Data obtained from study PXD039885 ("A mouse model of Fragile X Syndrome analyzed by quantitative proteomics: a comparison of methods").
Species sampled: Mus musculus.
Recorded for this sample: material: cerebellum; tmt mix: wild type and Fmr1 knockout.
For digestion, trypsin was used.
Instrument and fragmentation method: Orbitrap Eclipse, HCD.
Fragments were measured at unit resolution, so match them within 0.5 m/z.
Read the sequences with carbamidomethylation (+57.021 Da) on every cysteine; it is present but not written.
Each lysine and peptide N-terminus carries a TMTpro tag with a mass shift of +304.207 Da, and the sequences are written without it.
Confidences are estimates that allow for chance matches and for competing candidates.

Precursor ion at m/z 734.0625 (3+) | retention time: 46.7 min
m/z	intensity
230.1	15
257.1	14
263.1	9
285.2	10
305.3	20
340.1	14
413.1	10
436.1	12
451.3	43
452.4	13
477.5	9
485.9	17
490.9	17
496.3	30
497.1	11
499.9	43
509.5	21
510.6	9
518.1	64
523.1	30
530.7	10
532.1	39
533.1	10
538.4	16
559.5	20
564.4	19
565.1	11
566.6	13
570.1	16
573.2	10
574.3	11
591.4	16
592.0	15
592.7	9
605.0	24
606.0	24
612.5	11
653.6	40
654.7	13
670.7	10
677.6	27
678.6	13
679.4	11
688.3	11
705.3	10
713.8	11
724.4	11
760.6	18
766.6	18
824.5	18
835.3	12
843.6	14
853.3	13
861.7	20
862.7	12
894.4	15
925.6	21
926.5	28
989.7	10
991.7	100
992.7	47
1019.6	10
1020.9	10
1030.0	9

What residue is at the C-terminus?
The residue is lysine (K).

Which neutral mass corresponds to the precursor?
2199.166 Da, the result of (m/z minus 1.00728) times 3.

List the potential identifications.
{"MQIM(ox)THFPGAISDK": "high"}

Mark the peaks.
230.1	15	?
257.1	14	?
263.1	9	?
285.2	10	?
305.3	20	?
340.1	14	?
413.1	10	?
436.1	12	?
451.3	43	y1
452.4	13	y1 isotope
477.5	9	?
485.9	17	?
490.9	17	?
496.3	30	y7++
497.1	11	?
499.9	43	?
509.5	21	?
510.6	9	?
518.1	64	?
523.1	30	?
530.7	10	?
532.1	39	b6++
533.1	10	?
538.4	16	?
559.5	20	?
564.4	19	b2
565.1	11	?
566.6	13	y2
570.1	16	y8++
573.2	10	?
574.3	11	?
591.4	16	?
592.0	15	?
592.7	9	?
605.0	24	?
606.0	24	?
612.5	11	?
653.6	40	y3
654.7	13	y3 isotope
670.7	10	?
677.6	27	b3
678.6	13	b3 isotope
679.4	11	?
688.3	11	?
705.3	10	?
713.8	11	?
724.4	11	?
760.6	18	?
766.6	18	y4
824.5	18	b4
835.3	12	?
843.6	14	?
853.3	13	?
861.7	20	?
862.7	12	?
894.4	15	y6
925.6	21	b5
926.5	28	?
989.7	10	?
991.7	100	y7
992.7	47	y7 isotope
1019.6	10	?
1020.9	10	?
1030.0	9	?

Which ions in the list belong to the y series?
y1, y2, y3, y4, y6, y7 and y8.

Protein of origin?
D-beta-hydroxybutyrate dehydrogenase, mitochondrial (Bdh1, Q80XN0), residues 326 to 339.

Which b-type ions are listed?
b2, b3, b4, b5 and b6.